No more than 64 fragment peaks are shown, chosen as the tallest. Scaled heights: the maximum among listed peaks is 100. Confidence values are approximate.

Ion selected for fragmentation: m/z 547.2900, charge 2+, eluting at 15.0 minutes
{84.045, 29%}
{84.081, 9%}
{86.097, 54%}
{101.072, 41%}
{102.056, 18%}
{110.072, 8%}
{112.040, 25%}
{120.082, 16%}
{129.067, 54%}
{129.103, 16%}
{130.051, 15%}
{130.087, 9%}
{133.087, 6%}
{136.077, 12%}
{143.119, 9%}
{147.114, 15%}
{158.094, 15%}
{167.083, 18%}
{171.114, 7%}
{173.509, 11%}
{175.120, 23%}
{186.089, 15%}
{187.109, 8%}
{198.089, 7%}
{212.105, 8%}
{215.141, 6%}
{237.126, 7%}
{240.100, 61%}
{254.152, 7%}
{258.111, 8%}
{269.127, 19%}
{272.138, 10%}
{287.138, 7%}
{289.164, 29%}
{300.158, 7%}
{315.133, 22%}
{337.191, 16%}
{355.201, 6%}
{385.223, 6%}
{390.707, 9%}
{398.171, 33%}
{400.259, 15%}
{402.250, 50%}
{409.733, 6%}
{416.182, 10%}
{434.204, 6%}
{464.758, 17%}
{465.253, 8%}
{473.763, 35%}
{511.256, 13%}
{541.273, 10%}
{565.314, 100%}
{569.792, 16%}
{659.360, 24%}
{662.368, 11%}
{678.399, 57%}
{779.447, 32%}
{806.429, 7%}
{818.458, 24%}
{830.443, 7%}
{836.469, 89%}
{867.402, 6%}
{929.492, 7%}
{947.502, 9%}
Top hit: (ac)-SQGTLYINR
Estimated confidence: high, 99%
PTMs: acetylation on the N-terminus; Cleavages seen: 8 of 8; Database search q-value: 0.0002; Protein's organism: Saccharomyces cerevisiae; Neutral mass: 1092.565 Da; Stretches of unproven order: none
Peak assignments: y1 = 175.120, y2 = 289.164, y3 = 402.250, y4 = 565.314, y5 = 678.399, y6 = 779.447, y7 = 836.469, b1 = 130.051, b2 = 258.111, b3 = 315.133, b4 = 416.182, y1-NH3 = 158.094, y2-NH3 = 272.138, y3-NH3 = 385.223, y7-H2O = 818.458, y7-H2O(2+) = 409.733, y8-NH3 = 947.502, y8-H2O(2+) = 473.763, b2-H2O = 240.100, b4-H2O = 398.171, b5-H2O = 511.256, a1 = 102.056, a3 = 287.138, QG internal = 186.089, TL internal = 215.141, imm(Q-NH3) = 84.045, imm(L/I) = 86.097, imm(Q) = 101.072, imm(Y) = 136.077

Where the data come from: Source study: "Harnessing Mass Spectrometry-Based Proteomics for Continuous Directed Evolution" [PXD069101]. The sample originates from Saccharomyces cerevisiae. The sample: method: nano C18 LC, Orbitrap Fusion DDA, label-free. Proteolytic enzyme: trypsin. These are HCD spectra.